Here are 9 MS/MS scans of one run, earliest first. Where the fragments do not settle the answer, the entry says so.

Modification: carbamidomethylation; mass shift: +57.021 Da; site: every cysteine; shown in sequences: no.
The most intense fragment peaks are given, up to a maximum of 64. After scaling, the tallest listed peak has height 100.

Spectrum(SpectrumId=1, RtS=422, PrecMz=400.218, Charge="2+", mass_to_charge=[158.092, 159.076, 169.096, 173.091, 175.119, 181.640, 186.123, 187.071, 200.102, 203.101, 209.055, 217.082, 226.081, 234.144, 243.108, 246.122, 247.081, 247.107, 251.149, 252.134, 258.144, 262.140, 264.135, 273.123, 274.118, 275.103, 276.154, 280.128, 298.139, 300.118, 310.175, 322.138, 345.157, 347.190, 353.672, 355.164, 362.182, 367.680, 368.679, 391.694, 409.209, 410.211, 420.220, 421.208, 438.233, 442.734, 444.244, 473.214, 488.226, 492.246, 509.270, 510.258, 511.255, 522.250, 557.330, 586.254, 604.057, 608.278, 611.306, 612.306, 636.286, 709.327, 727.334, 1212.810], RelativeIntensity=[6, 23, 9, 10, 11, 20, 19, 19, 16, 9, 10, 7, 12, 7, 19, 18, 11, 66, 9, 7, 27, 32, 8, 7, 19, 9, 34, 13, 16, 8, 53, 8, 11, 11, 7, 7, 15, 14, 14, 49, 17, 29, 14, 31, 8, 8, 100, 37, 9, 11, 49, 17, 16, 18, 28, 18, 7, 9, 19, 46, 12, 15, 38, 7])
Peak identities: 226.08 b2-NH3 | 243.11 b2 | 258.14 y2-H2O | 276.15 y2 | 347.19 y3 | 444.24 y4 | 557.33 y5
Rank 1: NQLPAEK [35%] or NQIPAEK [35%]
Measured neutral mass: 798.421 Da

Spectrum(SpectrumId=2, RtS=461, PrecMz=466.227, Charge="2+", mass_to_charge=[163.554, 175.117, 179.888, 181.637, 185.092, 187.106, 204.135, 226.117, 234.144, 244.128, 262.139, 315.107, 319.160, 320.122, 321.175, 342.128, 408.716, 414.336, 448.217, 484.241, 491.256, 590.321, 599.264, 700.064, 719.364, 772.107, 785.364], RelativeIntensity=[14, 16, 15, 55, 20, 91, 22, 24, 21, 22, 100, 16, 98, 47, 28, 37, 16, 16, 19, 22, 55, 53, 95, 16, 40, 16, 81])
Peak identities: 175.12 y1 | 185.09 a2 | 342.13 b3 | 408.72 y7(2+) | 491.26 y4 | 590.32 y5 | 719.36 y6
Rank 1: DPEVTSQR [95%]
Calculated monoisotopic mass: 930.4407 Da; Bond coverage: 5 of 7; Measured neutral mass: 930.439 Da

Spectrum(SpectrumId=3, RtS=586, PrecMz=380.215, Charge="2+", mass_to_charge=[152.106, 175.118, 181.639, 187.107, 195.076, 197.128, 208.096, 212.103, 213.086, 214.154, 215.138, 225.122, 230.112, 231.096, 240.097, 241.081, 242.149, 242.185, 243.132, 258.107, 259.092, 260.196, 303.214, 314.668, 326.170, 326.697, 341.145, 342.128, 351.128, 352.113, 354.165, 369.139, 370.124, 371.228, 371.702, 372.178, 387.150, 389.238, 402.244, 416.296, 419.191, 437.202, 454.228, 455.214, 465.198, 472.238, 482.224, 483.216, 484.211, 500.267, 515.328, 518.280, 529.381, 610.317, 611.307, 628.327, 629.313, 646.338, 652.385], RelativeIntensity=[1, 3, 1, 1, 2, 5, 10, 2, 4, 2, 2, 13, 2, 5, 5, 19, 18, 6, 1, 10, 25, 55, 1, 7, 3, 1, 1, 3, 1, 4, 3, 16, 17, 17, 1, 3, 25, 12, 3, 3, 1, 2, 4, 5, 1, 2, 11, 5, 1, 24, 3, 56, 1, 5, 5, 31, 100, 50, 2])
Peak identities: no assignments
Rank 1: no peptide assigned
Measured neutral mass: 758.415 Da

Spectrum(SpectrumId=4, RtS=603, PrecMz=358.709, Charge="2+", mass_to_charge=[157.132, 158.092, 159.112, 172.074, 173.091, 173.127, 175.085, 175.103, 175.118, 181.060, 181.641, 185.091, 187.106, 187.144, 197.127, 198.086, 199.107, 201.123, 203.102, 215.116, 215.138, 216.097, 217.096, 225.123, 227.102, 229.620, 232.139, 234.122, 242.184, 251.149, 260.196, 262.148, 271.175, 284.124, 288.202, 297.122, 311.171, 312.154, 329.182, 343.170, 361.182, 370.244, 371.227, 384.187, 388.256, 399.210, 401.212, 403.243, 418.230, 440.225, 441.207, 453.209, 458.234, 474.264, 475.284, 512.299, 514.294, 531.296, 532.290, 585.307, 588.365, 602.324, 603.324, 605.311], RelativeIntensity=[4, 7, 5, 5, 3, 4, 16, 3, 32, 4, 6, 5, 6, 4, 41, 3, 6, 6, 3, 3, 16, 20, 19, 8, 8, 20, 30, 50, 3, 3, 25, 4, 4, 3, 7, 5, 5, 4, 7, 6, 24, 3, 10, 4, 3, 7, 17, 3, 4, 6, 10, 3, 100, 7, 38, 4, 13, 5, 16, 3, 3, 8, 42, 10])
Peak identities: no assignments
Rank 1: unassigned
Measured neutral mass: 715.403 Da

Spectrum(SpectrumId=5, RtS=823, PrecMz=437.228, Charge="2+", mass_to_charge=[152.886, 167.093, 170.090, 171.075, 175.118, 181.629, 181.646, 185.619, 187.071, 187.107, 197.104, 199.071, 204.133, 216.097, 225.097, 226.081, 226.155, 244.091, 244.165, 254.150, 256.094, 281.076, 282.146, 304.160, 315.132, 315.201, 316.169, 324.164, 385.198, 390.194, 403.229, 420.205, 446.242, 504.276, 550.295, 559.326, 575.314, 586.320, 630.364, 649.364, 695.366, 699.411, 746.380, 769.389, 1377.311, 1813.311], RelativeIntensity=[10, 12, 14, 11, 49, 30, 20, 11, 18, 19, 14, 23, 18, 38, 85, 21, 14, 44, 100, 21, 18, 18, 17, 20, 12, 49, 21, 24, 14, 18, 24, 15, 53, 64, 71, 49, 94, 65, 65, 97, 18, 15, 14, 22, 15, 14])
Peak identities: 216.10 a2 | 226.08 b2-H2O | 226.16 y2-H2O | 244.09 b2 | 244.17 y2 | 315.13 b3 | 315.20 y3 | 316.17 internal AIM | 446.24 y4 | 559.33 y5 | 630.36 y6
Rank 1: NEAIMAPK [95%]
Calculated monoisotopic mass: 872.4426 Da; Bond coverage: 5 of 7; Measured neutral mass: 872.441 Da

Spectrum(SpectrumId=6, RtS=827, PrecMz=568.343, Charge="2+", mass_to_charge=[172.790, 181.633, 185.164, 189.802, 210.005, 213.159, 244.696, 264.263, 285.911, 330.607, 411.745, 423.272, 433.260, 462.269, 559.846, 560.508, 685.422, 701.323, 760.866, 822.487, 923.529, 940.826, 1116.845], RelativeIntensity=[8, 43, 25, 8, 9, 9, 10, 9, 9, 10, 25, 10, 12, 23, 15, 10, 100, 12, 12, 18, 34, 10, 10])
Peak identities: 185.16 a2 | 213.16 b2 | 411.75 y8(2+) | 433.26 b4-H2O | 462.27 y9(2+) | 685.42 y7 | 822.49 y8 | 923.53 y9
Rank 1: VITHPIAGTVK [75%]
Measured neutral mass: 1134.671 Da

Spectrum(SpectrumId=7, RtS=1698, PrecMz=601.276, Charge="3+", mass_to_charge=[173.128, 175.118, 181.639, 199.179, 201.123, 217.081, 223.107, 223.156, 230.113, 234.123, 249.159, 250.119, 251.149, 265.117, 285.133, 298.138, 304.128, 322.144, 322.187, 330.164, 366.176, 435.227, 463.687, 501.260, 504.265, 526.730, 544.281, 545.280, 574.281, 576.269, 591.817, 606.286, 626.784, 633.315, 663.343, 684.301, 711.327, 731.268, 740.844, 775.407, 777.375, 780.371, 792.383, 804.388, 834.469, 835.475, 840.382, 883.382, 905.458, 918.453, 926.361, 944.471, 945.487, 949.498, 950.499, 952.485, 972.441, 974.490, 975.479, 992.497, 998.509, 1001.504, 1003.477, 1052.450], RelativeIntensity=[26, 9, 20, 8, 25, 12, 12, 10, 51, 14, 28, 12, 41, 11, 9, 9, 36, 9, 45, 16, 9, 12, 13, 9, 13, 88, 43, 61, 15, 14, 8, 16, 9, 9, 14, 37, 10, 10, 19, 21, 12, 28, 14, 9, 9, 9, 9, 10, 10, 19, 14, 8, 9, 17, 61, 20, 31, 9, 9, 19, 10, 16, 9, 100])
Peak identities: no assignments
Rank 1: unidentified
Measured neutral mass: 1800.806 Da

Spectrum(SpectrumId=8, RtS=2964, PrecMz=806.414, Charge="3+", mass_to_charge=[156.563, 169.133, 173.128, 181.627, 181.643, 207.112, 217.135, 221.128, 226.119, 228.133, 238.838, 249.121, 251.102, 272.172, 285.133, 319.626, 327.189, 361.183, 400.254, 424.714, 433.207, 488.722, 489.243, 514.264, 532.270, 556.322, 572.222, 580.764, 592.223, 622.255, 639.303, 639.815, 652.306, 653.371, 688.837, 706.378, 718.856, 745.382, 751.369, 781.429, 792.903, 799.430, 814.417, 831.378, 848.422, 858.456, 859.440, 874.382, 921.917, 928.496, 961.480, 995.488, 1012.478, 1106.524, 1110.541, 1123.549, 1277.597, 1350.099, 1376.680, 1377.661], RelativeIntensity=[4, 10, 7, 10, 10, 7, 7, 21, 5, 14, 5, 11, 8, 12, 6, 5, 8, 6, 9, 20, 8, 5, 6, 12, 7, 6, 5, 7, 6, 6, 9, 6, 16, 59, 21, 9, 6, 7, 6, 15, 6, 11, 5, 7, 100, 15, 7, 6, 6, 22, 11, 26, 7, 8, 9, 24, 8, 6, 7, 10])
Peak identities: 169.13 a2 | 272.17 y2 | 327.19 y6(2+) | 556.32 y5 | 572.22 internal PTDEE | 653.37 y6 | 688.84 b13(2+) | 706.38 b7 | 745.38 b14(2+) | 781.43 y7 | 928.50 y8 | 1376.68 b13
Rank 1: VPAITSHVPTDEELFQPNGIPR [90%]
Calculated monoisotopic mass: 2416.2387 Da; Bond coverage: 7 of 21; Measured neutral mass: 2416.220 Da

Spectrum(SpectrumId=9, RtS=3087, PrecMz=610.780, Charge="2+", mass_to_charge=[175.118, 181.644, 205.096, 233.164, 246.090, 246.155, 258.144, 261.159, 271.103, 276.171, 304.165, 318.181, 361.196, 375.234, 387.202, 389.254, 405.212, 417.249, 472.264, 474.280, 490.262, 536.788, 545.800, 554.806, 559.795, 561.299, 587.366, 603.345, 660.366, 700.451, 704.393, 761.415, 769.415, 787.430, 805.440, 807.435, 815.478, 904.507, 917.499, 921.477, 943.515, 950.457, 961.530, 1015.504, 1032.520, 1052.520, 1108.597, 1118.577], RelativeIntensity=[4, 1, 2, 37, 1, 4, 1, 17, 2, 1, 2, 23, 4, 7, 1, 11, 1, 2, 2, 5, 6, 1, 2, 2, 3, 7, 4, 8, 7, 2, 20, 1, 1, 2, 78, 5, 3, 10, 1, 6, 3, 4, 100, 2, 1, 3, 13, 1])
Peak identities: no assignments
Rank 1: unknown
Measured neutral mass: 1219.545 Da
Part of the spectrum fits: LFGVTTLDSIR, charge 2, m/z 611.34; its peaks: 175.12 y1 | 261.16 b2 | 318.18 b3 | 375.23 y3 | 417.25 b4 | 490.26 y4 | 603.35 y5 | 704.39 y6 | 805.44 y7 | 904.51 y8 | 961.53 y9 | 1108.60 y10

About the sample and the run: The sample derives from Saccharomyces cerevisiae. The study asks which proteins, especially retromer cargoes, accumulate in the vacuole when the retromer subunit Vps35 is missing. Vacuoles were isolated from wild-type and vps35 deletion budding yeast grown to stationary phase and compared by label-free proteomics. Experimental condition: strain: BY4741; material: isolated vacuoles; genotype: vps35 deletion; time: stationary phase. Digest: trypsin. Instrument: Orbitrap Eclipse; fragmentation: HCD.